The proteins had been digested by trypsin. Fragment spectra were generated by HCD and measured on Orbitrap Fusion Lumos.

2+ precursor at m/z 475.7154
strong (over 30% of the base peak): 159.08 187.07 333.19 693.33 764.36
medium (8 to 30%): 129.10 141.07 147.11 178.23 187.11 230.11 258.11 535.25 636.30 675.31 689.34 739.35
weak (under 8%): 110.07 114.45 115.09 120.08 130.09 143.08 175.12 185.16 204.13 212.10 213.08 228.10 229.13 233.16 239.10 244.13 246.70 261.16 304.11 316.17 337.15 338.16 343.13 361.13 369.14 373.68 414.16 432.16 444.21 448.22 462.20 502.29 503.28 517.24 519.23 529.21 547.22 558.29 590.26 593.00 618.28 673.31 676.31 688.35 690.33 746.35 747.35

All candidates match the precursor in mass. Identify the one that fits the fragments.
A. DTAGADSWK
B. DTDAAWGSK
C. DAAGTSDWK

Answer: C

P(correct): 0.99
Explained peaks:
- 159.08: a2
- 187.07: b2
- 764.36: y7
- 693.33: y6
- 333.19: y2
- 230.11: a3
- 535.25: y4
- 636.30: y5
- 675.31: y6-H2O
- 147.11: y1
- 129.10: y1-H2O
- 258.11: b3
- 746.35: y7-H2O
- 316.17: y2-NH3
- 747.35: y7-NH3
- 448.22: y3
- 361.13: internal-GTSD
- 304.11: internal-TSD
- 338.16: y6-H2O++
- 676.31: y6-NH3
- 373.68: y7-H2O++
- 517.24: y4-H2O
- 130.09: y1-NH3
- 143.08: internal-AA